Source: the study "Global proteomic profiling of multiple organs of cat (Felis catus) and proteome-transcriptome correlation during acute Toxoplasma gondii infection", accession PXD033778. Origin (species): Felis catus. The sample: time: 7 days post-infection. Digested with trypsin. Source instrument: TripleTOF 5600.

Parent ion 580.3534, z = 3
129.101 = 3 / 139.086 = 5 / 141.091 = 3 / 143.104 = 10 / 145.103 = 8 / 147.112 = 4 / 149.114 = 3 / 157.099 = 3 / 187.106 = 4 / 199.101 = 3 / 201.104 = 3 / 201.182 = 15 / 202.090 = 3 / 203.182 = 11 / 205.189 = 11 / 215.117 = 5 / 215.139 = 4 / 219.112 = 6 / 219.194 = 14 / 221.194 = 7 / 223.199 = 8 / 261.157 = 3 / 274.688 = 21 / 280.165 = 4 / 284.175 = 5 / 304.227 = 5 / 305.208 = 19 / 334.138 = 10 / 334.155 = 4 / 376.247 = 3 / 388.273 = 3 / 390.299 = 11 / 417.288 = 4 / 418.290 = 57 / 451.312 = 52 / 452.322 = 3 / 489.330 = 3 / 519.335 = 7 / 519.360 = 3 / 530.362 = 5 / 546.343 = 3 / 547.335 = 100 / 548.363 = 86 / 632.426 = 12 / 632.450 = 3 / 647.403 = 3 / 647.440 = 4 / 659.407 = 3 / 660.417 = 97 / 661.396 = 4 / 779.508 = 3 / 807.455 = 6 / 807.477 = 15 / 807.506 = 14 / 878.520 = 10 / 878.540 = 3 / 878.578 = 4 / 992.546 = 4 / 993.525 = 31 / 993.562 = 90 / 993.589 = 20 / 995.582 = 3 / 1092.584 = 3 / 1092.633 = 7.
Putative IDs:
  (itraq8)-IELFADVVPK(itraq8), 0.99
PTMs: an iTRAQ 8-plex tag on the N-terminus and an iTRAQ 8-plex tag on K10; Elemental formula: C68[13C]14H135N17[15N]2O21; Precursor error: -6.1 ppm; Explained intensity: 69%; Protein: Peptidyl-prolyl cis-trans isomerase (PPIH, G3XEW8); Position in protein: 29-38; Precursor neutral mass: 1738.038 Da; Residues whose order the peaks leave open: none
Fragment assignments:
y1	451.312
y2	548.363
y2^2+	274.688
y3	647.440
y9^2+	661.396
b1	418.290
b2	547.335
b3	660.417
b4	807.477
b5	878.520
b6	993.562
b7	1092.633
a1	390.299
a2	519.335
a3	632.426
FA internal	219.112
LF internal	261.157
FAD internal	334.138
whole tag	305.208